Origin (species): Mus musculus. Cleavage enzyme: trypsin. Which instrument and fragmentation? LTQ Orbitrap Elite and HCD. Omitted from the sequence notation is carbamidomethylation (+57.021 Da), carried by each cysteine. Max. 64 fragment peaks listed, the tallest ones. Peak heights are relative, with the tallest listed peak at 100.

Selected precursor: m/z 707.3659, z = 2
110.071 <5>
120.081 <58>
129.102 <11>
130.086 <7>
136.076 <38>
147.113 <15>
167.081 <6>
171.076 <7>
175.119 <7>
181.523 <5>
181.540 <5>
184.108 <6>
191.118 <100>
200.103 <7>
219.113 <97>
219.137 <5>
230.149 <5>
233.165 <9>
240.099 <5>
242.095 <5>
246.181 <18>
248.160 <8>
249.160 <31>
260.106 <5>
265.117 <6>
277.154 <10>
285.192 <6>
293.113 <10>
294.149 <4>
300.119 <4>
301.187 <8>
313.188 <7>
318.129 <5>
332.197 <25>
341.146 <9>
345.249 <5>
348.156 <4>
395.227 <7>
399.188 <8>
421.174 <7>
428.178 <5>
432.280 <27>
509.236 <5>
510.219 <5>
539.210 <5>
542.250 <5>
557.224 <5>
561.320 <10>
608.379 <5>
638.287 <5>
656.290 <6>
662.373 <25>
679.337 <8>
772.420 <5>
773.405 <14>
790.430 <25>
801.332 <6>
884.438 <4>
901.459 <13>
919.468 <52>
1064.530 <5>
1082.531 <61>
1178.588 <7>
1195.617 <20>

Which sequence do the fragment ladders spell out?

With m/z 707.3659 and charge 2+, the precursor has a neutral mass of 1412.717 Da.

Here is the y series, read from the C-terminus and starting from water plus a proton (19.018):
y1 147.113: +128.095 = K
y2 246.181: +99.068 = V
y3 345.249: +99.068 = V
y4 432.280: +87.031 = S
y5 561.320: +129.040 = E
y6 662.373: +101.053 = T
y7 790.430: +128.057 = Q
y8 919.468: +129.038 = E
y9 1082.531: +163.063 = Y
y10 1195.617: +113.086 = L/I
Final y -> MH+: 218.11 = perhaps A + F (order unknown)

We read the b series from the N-terminus, starting from a proton (1.007):
b2 219.113: +218.106 = perhaps A + F (order unknown)
b3 332.197: +113.084 = L/I

Sequence with mass gaps: [218.106]LYEQTESVVK. L stands for leucine or isoleucine, which have the same mass.

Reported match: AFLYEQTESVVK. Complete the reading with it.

218.106 Da is AF, whose residues add up to 218.106.
Its calculated mass is 1412.719 Da, and the precursor gives 1412.717.

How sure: very strong
Identified fragments: imm. F 120.081 | y1-18 129.102 | y1-17 130.086 | imm. Y 136.076 | y1 147.113 | a2 191.118 | b2 219.113 | y2 246.181 | LY-28 internal 249.160 | YE-28 internal 265.117 | LY internal 277.154 | YE internal 293.113 | TES-18 internal 300.119 | TES internal 318.129 | b3 332.197 | y3 345.249 | YEQ internal 421.174 | y4 432.280 | y5 561.320 | y6 662.373 | y7-18 772.420 | y7-17 773.405 | y7 790.430 | y8-18 901.459 | y8 919.468 | y9-18 1064.530 | y9 1082.531 | y10-17 1178.588 | y10 1195.617